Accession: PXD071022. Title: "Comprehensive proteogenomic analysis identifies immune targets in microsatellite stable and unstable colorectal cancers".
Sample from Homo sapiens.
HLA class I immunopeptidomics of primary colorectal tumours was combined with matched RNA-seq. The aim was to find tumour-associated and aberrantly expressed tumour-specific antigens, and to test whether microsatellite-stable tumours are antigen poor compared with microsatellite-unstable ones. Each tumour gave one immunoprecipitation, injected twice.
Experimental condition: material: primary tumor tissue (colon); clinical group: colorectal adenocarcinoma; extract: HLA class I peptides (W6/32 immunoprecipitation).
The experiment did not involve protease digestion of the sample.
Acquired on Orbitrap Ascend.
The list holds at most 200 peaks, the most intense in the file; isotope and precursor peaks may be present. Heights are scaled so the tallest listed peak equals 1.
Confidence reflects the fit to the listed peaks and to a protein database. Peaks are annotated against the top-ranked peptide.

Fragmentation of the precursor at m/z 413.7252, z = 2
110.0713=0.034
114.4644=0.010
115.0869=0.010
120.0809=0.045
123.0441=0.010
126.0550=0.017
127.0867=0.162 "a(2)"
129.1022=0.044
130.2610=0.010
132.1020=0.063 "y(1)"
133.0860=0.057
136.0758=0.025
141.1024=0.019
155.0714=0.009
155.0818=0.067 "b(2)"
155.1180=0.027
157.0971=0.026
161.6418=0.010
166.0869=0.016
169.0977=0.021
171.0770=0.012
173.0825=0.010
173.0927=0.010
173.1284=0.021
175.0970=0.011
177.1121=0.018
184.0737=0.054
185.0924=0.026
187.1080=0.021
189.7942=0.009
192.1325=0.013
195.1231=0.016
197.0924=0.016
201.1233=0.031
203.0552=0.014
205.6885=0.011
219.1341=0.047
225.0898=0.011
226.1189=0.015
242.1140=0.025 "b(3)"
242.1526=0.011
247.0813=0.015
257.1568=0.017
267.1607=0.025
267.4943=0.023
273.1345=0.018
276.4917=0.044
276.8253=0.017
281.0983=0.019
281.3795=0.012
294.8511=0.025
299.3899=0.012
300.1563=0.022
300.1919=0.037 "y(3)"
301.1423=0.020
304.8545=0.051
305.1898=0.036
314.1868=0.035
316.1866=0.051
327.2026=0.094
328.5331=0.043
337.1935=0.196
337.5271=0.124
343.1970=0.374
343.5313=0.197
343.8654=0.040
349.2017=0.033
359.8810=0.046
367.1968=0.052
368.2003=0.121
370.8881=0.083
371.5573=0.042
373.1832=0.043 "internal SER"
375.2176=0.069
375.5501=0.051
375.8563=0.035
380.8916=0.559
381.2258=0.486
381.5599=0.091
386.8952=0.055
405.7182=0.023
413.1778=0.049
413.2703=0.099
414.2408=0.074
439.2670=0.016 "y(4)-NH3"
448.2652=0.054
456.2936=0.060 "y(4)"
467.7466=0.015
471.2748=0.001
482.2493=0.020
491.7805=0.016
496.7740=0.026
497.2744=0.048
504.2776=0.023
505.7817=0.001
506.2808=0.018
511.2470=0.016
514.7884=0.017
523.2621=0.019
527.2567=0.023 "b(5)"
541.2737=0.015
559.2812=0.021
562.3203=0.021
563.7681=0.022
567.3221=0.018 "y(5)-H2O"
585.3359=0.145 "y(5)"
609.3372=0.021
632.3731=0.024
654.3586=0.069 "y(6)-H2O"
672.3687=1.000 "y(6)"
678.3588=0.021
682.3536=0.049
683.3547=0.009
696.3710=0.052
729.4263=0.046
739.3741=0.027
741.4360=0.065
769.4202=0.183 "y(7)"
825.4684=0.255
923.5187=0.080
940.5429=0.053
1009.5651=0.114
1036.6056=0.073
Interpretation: GPSERPAL
ID confidence: very strong
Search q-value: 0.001 | Measured neutral mass: 825.436 Da | Order taken from the database: P6-A7